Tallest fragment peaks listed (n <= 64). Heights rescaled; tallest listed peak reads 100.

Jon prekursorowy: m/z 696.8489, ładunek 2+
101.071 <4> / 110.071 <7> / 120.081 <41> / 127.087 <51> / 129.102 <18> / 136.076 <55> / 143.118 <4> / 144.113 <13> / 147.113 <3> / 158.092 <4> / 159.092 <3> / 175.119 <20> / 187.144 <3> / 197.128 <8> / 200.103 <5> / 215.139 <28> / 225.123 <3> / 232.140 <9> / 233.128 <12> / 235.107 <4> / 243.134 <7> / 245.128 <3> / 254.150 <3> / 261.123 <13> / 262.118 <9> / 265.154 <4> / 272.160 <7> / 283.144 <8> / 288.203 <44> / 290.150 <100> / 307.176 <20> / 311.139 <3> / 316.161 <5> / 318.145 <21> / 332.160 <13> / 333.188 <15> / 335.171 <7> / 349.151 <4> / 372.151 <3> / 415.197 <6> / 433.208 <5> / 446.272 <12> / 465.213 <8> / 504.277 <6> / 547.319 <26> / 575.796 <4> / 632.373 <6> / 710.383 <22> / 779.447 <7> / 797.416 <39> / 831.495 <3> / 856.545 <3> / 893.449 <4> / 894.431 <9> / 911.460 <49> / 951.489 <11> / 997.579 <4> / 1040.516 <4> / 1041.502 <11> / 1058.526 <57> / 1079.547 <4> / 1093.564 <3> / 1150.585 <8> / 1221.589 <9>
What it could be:
* [Carbamyl]-KYFNSYTLTGR (prob. 99%)
Modifications: carbamylation on the N-terminus
Theoretical neutral mass: 1391.6834 Da
Assigned peaks: 120.08 Imm-F; 136.08 Imm-Y; 144.11 a1; 158.09 y1-NH3; 175.12 y1; 187.14 int TL-CO; 197.13 int TL-H2O; 215.14 int TL; 232.14 y2; 254.15 int LTG-H2O; 262.12 int FN; 272.16 int LTG; 283.14 int YF-CO; 307.18 a2; 311.14 int YF; 316.16 y3-NH3; 318.15 b2-NH3; 333.19 y3; 335.17 b2; 349.15 int FNS; 446.27 y4; 465.21 b3-NH3; 547.32 y5; 710.38 y6; 797.42 y7; 893.45 y8-H2O; 894.43 y8-NH3; 911.46 y8; 1040.52 y9-H2O; 1041.50 y9-NH3; 1058.53 y9; 1221.59 y10

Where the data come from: Source species: Homo sapiens. Sample details: clinical group: histologically normal; time: adult; material: CD4+ T cells; extract: SDS-PAGE gel protein fractionation; method: gel fractionation, LTQ Orbitrap Velos; fraction: 04. The digestion used trypsin. Peptides were fragmented with HCD.